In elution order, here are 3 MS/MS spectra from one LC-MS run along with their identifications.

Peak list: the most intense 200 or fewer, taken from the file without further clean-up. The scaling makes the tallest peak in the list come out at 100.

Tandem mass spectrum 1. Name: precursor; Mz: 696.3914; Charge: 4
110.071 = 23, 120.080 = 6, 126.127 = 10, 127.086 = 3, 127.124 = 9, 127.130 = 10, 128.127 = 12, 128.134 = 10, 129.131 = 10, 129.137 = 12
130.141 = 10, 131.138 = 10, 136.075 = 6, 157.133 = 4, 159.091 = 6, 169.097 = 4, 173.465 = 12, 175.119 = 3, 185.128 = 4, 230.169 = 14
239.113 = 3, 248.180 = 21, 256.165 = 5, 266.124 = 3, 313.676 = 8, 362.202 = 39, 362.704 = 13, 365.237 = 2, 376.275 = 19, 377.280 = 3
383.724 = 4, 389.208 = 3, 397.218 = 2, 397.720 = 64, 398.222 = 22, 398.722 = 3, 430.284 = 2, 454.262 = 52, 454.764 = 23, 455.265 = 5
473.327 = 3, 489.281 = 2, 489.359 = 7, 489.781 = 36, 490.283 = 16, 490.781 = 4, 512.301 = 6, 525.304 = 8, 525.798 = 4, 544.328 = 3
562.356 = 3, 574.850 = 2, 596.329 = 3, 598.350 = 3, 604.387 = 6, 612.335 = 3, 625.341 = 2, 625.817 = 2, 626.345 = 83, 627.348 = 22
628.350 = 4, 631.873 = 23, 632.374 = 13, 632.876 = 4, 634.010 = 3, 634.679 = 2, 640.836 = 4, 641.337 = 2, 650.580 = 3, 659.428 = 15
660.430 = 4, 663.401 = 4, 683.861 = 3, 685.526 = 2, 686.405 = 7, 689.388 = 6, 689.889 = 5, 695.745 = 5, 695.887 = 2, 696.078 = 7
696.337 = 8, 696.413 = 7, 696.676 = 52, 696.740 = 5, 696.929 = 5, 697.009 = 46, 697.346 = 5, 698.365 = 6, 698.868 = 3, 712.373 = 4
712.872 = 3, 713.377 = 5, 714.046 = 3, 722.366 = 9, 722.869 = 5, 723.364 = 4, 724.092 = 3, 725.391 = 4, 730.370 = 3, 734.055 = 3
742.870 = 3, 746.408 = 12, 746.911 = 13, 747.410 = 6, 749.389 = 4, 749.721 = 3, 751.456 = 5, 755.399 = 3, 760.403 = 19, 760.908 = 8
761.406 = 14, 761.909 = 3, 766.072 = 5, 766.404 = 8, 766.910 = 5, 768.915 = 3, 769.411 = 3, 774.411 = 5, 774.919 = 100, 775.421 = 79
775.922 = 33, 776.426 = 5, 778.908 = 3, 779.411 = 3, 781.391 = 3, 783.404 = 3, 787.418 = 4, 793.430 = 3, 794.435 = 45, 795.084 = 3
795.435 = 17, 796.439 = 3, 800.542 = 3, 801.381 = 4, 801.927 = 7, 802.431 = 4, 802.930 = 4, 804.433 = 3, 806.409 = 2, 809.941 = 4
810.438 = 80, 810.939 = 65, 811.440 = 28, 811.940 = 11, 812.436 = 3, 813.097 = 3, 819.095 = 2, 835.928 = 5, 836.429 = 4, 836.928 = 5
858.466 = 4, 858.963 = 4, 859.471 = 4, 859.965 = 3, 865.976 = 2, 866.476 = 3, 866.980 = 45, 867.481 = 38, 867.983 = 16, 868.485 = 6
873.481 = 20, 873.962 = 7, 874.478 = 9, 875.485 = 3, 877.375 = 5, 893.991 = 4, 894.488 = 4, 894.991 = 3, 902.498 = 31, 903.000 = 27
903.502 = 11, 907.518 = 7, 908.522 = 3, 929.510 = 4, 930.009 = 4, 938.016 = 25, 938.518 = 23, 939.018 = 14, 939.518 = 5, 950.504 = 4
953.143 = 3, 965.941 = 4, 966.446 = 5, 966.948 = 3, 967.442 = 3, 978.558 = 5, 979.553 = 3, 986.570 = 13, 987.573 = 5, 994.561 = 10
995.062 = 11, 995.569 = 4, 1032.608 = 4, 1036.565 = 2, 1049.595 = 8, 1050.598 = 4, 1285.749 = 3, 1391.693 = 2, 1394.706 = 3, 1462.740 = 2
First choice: [TMT6plex]-GPGANPALAALAGNDNVSFRPSVK[TMT6plex] via the M+1 peak
Certainty: 0.99
Identified fragments:
376.275 → y1
659.428 → y4
574.850 → y8^2
631.873 → y9^2
689.388 → y10^2
746.408 → y11^2
774.919 → y12^2
810.438 → y13^2
866.980 → y14^2
902.498 → y15^2
938.016 → y16^2
994.561 → y17^2
512.301 → b4
626.345 → b5
794.435 → b7
907.518 → b8
978.558 → b9
1049.595 → b10
1032.608 → y7-NH3
766.404 → y12-NH3^2
801.927 → y13-NH3^2
858.466 → y14-NH3^2
893.991 → y15-NH3^2
929.510 → y16-NH3^2
598.350 → a5
157.133 → internal AL-CO
169.097 → internal PA
185.128 → internal AL
256.165 → internal ALA
120.080 → Imm-F
230.169 → cleaved tag
126.127 → reporter ion
127.124 → reporter ion
127.130 → reporter ion
128.127 → reporter ion
128.134 → reporter ion
129.131 → reporter ion
129.137 → reporter ion
130.141 → reporter ion
131.138 → reporter ion
377.280 → y1+i
627.348 → b5+i
628.350 → b5+2i
632.374 → y9^2+i
632.876 → y9^2+2i
660.430 → y4+i
689.889 → y10^2+i
746.911 → y11^2+i
747.410 → y11^2+2i
766.910 → y12-NH3^2+i
775.421 → y12^2+i
775.922 → y12^2+2i
776.426 → y12^2+3i
795.435 → b7+i
796.439 → b7+2i
802.431 → y13-NH3^2+i
802.930 → y13-NH3^2+2i
810.939 → y13^2+i
811.440 → y13^2+2i
811.940 → y13^2+3i
858.963 → y14-NH3^2+i
859.471 → y14-NH3^2+2i
859.965 → y14-NH3^2+3i
867.481 → y14^2+i
867.983 → y14^2+2i
868.485 → y14^2+3i
894.488 → y15-NH3^2+i
894.991 → y15-NH3^2+2i
903.000 → y15^2+i
903.502 → y15^2+2i
908.522 → b8+i
930.009 → y16-NH3^2+i
938.518 → y16^2+i
939.018 → y16^2+2i
939.518 → y16^2+3i
979.553 → b9+i
995.062 → y17^2+i
995.569 → y17^2+2i
1050.598 → b10+i

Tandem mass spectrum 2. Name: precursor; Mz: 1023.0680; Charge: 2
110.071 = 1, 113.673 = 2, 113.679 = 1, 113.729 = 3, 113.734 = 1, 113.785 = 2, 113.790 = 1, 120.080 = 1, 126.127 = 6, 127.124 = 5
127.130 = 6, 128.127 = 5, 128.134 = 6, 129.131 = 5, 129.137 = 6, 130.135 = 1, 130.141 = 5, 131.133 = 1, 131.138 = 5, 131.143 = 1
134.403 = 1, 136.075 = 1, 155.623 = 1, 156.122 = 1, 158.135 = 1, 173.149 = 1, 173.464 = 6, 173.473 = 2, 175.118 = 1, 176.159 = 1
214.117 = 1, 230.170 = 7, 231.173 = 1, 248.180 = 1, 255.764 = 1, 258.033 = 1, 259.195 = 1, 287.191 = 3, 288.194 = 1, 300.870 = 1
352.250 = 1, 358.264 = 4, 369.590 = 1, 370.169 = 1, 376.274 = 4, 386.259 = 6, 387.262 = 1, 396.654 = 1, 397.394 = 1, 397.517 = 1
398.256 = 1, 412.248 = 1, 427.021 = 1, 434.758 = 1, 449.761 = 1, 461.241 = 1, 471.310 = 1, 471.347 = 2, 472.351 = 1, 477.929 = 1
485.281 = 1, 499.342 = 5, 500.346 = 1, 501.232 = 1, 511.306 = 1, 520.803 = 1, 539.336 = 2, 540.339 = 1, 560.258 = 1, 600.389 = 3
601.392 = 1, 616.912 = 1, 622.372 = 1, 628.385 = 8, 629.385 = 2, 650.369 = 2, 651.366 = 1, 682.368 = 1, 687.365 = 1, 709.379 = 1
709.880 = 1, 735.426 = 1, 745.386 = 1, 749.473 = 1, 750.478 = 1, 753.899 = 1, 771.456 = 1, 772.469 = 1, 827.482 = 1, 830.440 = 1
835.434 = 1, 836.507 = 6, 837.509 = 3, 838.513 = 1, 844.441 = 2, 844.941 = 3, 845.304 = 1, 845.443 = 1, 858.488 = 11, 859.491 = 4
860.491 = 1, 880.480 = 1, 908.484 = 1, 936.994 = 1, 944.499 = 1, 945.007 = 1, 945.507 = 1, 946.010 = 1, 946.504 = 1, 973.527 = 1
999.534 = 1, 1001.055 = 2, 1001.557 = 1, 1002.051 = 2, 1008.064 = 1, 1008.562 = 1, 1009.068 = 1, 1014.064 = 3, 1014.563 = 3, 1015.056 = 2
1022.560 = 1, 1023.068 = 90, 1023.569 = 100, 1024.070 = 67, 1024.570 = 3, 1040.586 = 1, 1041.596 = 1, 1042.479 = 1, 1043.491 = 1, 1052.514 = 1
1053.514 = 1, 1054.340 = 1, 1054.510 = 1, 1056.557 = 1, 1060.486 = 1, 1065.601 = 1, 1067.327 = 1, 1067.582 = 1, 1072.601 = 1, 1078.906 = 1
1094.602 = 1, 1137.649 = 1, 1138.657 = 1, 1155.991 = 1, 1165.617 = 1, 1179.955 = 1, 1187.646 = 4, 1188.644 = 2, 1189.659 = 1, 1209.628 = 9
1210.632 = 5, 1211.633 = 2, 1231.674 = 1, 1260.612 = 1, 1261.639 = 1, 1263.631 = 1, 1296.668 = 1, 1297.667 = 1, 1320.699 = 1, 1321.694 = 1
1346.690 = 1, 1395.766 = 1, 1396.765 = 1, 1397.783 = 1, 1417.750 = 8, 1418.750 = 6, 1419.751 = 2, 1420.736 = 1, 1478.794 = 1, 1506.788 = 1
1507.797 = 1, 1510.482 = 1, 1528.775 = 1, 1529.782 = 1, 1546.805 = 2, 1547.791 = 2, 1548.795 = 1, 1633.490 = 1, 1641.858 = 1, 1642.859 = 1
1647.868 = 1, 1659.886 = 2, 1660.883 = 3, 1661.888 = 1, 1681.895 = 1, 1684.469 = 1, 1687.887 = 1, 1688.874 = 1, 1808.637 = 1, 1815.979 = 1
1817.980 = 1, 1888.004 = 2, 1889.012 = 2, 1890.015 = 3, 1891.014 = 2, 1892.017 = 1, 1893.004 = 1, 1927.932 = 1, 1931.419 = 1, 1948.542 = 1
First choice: [TMT6plex]-GVIEPTFVDSPLYK[TMT6plex] + a sodium ion in place of a proton (+21.982 Da) (site open)
Certainty: 0.90
Identified fragments:
376.274 → y1
539.336 → y2
749.473 → y4
836.507 → y5
1320.699 → y9
1417.750 → y10
709.379 → y10^2
1546.805 → y11
1659.886 → y12
830.440 → y12^2
287.191 → b1
386.259 → b2
499.342 → b3
628.385 → b4
1209.628 → b9
1296.668 → b10
1506.788 → b12
1528.775 → y11-H2O
1641.858 → y12-H2O
259.195 → a1
358.264 → a2
471.347 → a3
600.389 → a4
1478.794 → a12
1014.064 → precursor-H2O^2
1023.068 → precursor^2
461.241 → internal SPLY
120.080 → Imm-F
136.075 → Imm-Y
230.170 → cleaved tag
126.127 → reporter ion
127.124 → reporter ion
127.130 → reporter ion
128.127 → reporter ion
128.134 → reporter ion
129.131 → reporter ion
129.137 → reporter ion
130.135 → reporter ion
130.141 → reporter ion
131.133 → reporter ion
131.138 → reporter ion
131.143 → reporter ion
231.173 → cleaved tag+i
288.194 → b1+i
387.262 → b2+i
472.351 → a3+i
500.346 → b3+i
540.339 → y2+i
601.392 → a4+i
629.385 → b4+i
709.880 → y10^2+i
750.478 → y4+i
837.509 → y5+i
838.513 → y5+2i
1014.563 → precursor-H2O^2+i
1023.569 → precursor^2+i
1024.070 → precursor^2+2i
1024.570 → precursor^2+3i
1210.632 → b9+i
1211.633 → b9+2i
1297.667 → b10+i
1321.694 → y9+i
1418.750 → y10+i
1419.751 → y10+2i
1507.797 → b12+i
1529.782 → y11-H2O+i
1642.859 → y12-H2O+i
1660.883 → y12+i
1661.888 → y12+2i

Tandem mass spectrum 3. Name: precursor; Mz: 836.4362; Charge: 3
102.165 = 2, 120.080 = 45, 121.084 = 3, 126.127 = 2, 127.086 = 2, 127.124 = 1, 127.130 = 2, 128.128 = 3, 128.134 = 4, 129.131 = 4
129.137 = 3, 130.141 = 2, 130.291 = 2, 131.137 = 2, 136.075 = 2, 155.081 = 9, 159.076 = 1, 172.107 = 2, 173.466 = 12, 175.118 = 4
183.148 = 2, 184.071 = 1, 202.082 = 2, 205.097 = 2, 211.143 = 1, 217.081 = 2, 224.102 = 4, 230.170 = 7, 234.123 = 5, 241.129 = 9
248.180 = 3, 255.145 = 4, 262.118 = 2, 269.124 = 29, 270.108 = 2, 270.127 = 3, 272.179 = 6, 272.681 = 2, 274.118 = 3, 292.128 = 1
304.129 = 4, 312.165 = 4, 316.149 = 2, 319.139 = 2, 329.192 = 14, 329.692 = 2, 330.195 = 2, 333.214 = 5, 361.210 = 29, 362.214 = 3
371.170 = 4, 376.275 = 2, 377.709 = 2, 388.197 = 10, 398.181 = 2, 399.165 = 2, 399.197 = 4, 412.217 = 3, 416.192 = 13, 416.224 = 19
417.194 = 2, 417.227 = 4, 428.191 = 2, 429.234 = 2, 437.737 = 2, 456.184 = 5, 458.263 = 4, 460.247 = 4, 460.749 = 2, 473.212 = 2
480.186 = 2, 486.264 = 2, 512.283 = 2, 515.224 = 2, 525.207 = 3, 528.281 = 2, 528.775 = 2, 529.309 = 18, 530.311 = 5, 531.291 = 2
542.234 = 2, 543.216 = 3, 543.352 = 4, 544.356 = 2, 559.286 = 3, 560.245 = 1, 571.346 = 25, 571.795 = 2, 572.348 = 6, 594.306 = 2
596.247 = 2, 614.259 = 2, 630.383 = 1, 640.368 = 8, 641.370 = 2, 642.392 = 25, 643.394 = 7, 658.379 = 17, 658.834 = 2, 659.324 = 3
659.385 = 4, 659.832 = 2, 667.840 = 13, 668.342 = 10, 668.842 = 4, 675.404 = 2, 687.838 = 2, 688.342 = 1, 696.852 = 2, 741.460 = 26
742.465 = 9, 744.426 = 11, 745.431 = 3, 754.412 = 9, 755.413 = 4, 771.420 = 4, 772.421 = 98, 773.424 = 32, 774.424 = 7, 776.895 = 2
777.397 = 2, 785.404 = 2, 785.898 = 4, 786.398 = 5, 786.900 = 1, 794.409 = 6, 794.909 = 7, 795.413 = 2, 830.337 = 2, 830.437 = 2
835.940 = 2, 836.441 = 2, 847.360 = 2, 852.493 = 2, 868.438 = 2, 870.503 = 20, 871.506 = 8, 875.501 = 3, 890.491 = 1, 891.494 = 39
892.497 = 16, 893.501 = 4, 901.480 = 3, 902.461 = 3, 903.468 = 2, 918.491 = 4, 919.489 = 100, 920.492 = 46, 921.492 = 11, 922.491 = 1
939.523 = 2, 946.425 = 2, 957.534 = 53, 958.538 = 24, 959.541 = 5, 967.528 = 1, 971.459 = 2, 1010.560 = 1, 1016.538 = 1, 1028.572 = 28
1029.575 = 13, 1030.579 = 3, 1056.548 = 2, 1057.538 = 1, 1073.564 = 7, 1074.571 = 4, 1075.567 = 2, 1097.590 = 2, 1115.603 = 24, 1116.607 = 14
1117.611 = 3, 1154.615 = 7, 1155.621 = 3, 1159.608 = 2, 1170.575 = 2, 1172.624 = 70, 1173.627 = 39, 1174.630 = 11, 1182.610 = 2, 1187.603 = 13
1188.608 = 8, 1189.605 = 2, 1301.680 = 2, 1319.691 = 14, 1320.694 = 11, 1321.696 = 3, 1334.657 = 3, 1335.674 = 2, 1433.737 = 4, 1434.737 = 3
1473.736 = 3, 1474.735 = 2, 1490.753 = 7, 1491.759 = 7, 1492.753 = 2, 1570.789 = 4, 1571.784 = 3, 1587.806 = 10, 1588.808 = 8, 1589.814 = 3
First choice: [TMT6plex]-MPISNFPGNFGSASEVIISGPR via the M+1 peak
Certainty: 0.99
Identified fragments:
175.118 → y1
329.192 → y3
416.224 → y4
529.309 → y5
642.392 → y6
741.460 → y7
870.503 → y8
957.534 → y9
1028.572 → y10
1115.603 → y11
1172.624 → y12
1319.691 → y13
1433.737 → y14
1490.753 → y15
1587.806 → y16
794.409 → y16^2
361.210 → b1
458.263 → b2
571.346 → b3
658.379 → b4
772.421 → b5
919.489 → b6
1016.538 → b7
1073.564 → b8
1187.603 → b9
255.145 → y2-NH3
312.165 → y3-NH3
399.197 → y4-NH3
512.283 → y5-NH3
852.493 → y8-H2O
939.523 → y9-H2O
1010.560 → y10-H2O
1097.590 → y11-H2O
1154.615 → y12-H2O
1301.680 → y13-H2O
1473.736 → y15-NH3
1570.789 → y16-NH3
785.404 → y16-H2O^2
785.898 → y16-NH3^2
640.368 → b4-H2O
754.412 → b5-H2O
901.480 → b6-H2O
902.461 → b6-NH3
1170.575 → b9-NH3
333.214 → a1
543.352 → a3
630.383 → a4
744.426 → a5
891.494 → a6
1159.608 → a9
127.086 → internal PG-CO
155.081 → internal PG
159.076 → internal SA
183.148 → internal PI-CO
184.071 → internal SN-H2O
202.082 → internal SN
205.097 → internal FG
211.143 → internal PI
217.081 → internal SE
234.123 → internal NF-CO
262.118 → internal NF
269.124 → internal PGN
274.118 → internal FGS-H2O
292.128 → internal FGS
316.149 → internal SEV
319.139 → internal GNF
412.217 → internal PISN
416.192 → internal NFPG
429.234 → internal SEVI
473.212 → internal PGNFG
559.286 → internal PISNF
560.245 → internal PGNFGS
120.080 → Imm-F
230.170 → cleaved tag
126.127 → reporter ion
127.124 → reporter ion
127.130 → reporter ion
128.128 → reporter ion
128.134 → reporter ion
129.131 → reporter ion
129.137 → reporter ion
130.141 → reporter ion
131.137 → reporter ion
121.084 → Imm-F+i
270.127 → internal PGN+i
330.195 → y3+i
362.214 → b1+i
417.194 → internal NFPG+i
417.227 → y4+i
530.311 → y5+i
544.356 → a3+i
572.348 → b3+i
641.370 → b4-H2O+i
643.394 → y6+i
659.385 → b4+i
742.465 → y7+i
745.431 → a5+i
755.413 → b5-H2O+i
773.424 → b5+i
774.424 → b5+2i
786.398 → y16-NH3^2+i
786.900 → y16-NH3^2+2i
794.909 → y16^2+i
795.413 → y16^2+2i
871.506 → y8+i
892.497 → a6+i
893.501 → a6+2i
903.468 → b6-NH3+i
920.492 → b6+i
921.492 → b6+2i
922.491 → b6+3i
958.538 → y9+i
959.541 → y9+2i
1029.575 → y10+i
1030.579 → y10+2i
1074.571 → b8+i
1075.567 → b8+2i
1116.607 → y11+i
1117.611 → y11+2i
1155.621 → y12-H2O+i
1173.627 → y12+i
1174.630 → y12+2i
1188.608 → b9+i
1189.605 → b9+2i
1320.694 → y13+i
1321.696 → y13+2i
1434.737 → y14+i
1474.735 → y15-NH3+i
1491.759 → y15+i
1492.753 → y15+2i
1571.784 → y16-NH3+i
1588.808 → y16+i
1589.814 → y16+2i

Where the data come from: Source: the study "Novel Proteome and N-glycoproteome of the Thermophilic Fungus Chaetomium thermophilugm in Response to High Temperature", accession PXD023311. The sample under study is from Thermochaetoides thermophila. The sample: strain: CGMCC 3.17990; material: mycelium; medium: CCM medium; time: 3 days growth; temperature: 30, 50 and 55 °C mixed in one TMT set; fraction: 6. The digesting enzyme was trypsin. Fragmentation was carried out by HCD, with Q Exactive Plus as the instrument.